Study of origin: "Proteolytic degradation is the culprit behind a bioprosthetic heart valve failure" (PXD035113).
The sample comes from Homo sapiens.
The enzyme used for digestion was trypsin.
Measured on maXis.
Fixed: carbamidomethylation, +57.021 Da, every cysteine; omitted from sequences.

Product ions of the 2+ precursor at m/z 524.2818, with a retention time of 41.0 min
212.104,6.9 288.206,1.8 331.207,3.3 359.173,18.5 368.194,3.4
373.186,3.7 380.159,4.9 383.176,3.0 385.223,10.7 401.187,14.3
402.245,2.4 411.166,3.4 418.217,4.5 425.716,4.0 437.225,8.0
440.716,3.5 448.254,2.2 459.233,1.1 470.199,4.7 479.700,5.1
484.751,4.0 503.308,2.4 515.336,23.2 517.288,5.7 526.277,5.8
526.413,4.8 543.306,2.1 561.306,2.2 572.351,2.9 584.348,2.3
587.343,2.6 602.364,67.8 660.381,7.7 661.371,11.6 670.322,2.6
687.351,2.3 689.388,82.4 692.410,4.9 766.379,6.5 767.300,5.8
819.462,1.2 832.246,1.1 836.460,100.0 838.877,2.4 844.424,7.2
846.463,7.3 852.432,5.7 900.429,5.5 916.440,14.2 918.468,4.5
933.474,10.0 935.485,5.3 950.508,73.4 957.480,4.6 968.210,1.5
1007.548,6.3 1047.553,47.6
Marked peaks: 288.206 (y2 +LR), 402.245 (y3 +N), 515.336 (y4 +L), 602.364 (y5 +S), 689.388 (y6 +S), 836.460 (y7 +F), 950.508 (y8 +N), 212.104 (b2 +PN), 359.173 (b3 +F), 385.223 (y3-NH3), 584.348 (y5-H2O), 933.474 (y8-NH3)
Proposed peptides:
1) PNFSSLNLR (0.99)
Modifications: none; Formula: C46H74N14O14; Backbone bonds with an ion: 7 of 8; Source protein: Vimentin (VIM, P08670); Position in protein: 416-424; Cleavage: one end was not made by the enzyme